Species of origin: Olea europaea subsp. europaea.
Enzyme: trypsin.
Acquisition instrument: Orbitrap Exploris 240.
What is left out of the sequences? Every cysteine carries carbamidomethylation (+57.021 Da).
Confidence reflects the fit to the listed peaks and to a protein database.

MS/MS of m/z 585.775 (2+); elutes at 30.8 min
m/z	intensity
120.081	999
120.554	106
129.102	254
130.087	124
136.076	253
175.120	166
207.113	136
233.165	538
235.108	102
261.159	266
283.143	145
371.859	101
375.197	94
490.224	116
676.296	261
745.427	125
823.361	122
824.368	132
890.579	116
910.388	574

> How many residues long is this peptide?
A total of 10 residues.

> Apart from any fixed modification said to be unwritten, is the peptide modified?
No reportable modification.

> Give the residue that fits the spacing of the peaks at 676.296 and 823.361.
The separation is 147.065, consistent with phenylalanine (F) at residue mass 147.068.

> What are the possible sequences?
IFSFGEDNNK 99%

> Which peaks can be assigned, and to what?
| m/z | ion |
|---|---|
| 120.081 | imm F |
| 129.102 | y(1)-H2O |
| 130.087 | y(1)-NH3 |
| 207.113 | FS-CO internal |
| 233.165 | a(2) |
| 235.108 | FS internal |
| 261.159 | b(2) |
| 375.197 | y(3) |
| 490.224 | y(4) |
| 676.296 | y(6) |
| 823.361 | y(7) |
| 910.388 | b(8) |

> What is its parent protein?
HIPL1 -like (OLEA9_A062383, A0A8S0RKQ5), residues 617 to 626.

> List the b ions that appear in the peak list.
b2 and b8.

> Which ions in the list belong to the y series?
y3, y4, y6 and y7.

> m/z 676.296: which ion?
The peak at m/z 676.296 comes from y(6), that is, the last 6 residues (GEDNNK), charge 1+.